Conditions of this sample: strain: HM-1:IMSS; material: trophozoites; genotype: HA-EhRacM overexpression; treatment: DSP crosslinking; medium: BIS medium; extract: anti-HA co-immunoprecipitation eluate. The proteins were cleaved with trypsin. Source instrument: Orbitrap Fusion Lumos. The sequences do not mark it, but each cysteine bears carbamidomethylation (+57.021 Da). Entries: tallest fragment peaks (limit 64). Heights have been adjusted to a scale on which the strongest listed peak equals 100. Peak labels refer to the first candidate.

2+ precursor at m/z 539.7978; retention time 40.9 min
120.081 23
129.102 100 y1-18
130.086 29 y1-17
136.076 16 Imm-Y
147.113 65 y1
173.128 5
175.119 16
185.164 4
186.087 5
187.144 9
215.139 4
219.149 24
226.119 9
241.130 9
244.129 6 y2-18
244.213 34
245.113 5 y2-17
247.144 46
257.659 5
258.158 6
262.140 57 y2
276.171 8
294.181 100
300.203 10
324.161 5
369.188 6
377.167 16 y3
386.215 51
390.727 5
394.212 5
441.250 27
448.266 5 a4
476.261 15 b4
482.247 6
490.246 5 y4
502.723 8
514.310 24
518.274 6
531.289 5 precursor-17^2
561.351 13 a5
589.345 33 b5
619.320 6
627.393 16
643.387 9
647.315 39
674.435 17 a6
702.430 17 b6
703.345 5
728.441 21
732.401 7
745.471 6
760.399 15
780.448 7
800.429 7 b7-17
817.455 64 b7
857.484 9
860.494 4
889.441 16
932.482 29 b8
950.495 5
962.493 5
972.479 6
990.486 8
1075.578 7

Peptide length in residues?
9 amino acid residues.

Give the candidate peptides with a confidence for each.
RGYVIIDDK
Match probability: 0.99
Next best: -
Likely interfering peptide: TRPYEIETLKPNR (3+, m/z 539.63): y1 175.119, b2 258.158, y3 386.215, y4 514.310, b4 518.274, y5 627.393, b5 647.315, y6 728.441, b6 760.399, y7 857.484, b7 889.441, b8 990.486